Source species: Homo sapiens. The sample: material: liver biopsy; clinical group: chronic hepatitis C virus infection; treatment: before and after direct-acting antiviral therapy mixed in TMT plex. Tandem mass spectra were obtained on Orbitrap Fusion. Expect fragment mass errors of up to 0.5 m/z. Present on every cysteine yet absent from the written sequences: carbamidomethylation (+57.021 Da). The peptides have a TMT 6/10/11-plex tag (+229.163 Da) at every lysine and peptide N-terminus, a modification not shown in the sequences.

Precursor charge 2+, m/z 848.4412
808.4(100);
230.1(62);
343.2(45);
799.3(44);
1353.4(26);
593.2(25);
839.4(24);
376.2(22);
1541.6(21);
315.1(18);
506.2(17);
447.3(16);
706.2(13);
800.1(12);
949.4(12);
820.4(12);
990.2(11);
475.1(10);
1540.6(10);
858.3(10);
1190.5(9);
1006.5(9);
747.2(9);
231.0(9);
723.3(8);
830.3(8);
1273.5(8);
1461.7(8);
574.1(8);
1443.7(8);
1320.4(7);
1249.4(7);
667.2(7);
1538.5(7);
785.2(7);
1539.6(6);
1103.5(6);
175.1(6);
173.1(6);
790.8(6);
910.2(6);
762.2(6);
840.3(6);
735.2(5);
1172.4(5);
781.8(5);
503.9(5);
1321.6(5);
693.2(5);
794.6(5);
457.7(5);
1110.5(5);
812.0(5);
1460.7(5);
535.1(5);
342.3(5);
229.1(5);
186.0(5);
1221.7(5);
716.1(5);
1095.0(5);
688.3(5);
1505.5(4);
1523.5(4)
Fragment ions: y1 (376.2); y2 (447.3); y4 (747.2); y6 (990.2); y7 (1103.5); y8 (1190.5); y9 (1353.4); b1 (343.2); b2 (506.2); b3 (593.2); b4 (706.2); b5 (820.4); b6 (949.4); b7 (1006.5); b8 (1249.4); b9 (1320.4); y5-H2O (858.3); b4-H2O (688.3); a1 (315.1); prec-H2O^2 (839.4)
Possible peptides:
1. IYSLNEGY(ph)AK, 0.99
Modifications: phosphorylation on Y8; Elemental formula: C69[13C]8H121N14[15N]2O24P; Precursor error: -0.5 ppm; From protein: Fructose-1,6-bisphosphatase isozyme 2 (FBP2, O00757); Location: 209-218; Precursor neutral mass: 1694.868 Da